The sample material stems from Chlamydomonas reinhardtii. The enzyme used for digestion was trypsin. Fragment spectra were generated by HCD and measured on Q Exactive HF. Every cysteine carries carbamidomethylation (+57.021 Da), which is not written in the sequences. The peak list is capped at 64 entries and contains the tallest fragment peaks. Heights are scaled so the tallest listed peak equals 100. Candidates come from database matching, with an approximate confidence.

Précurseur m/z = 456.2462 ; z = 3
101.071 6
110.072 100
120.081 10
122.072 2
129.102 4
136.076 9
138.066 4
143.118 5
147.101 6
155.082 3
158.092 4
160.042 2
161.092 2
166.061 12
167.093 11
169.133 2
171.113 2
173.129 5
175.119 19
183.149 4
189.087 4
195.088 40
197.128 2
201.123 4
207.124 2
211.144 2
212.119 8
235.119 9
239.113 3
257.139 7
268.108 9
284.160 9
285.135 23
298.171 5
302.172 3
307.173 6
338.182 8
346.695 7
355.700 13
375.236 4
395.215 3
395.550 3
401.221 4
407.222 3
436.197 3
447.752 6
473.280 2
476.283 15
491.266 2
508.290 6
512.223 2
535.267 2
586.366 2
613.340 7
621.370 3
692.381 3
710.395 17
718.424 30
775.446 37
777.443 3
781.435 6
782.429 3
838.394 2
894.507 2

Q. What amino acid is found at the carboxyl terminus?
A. R, arginine.

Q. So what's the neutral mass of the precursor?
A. 1365.717 Da, from (m/z − 1.00728) × 3.

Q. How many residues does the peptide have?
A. It contains 12 residues.

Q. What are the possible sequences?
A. FHTSLAPHTTVR (99%)

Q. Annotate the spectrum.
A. 110.072 -> immonium H, 285.135 -> b2, 175.119 -> y1, 710.395 -> y6, 476.283 -> y4, 355.700 -> y6^2+, 120.081 -> immonium F, 284.160 -> internal-TSL-H2O, 235.119 -> internal-PH, 346.695 -> y6-H2O^2+, 613.340 -> y5, 257.139 -> a2, 781.435 -> y7, 307.173 -> y5^2+, 173.129 -> internal-SL-CO, 298.171 -> y5-H2O^2+, 375.236 -> y3, 158.092 -> y1-NH3, 201.123 -> internal-SL, 189.087 -> internal-TS, 239.113 -> internal-HT, 692.381 -> y6-H2O, 407.222 -> y11^3+, 302.172 -> internal-TSL, 207.124 -> internal-PH-CO, 894.507 -> y8, 161.092 -> internal-TS-CO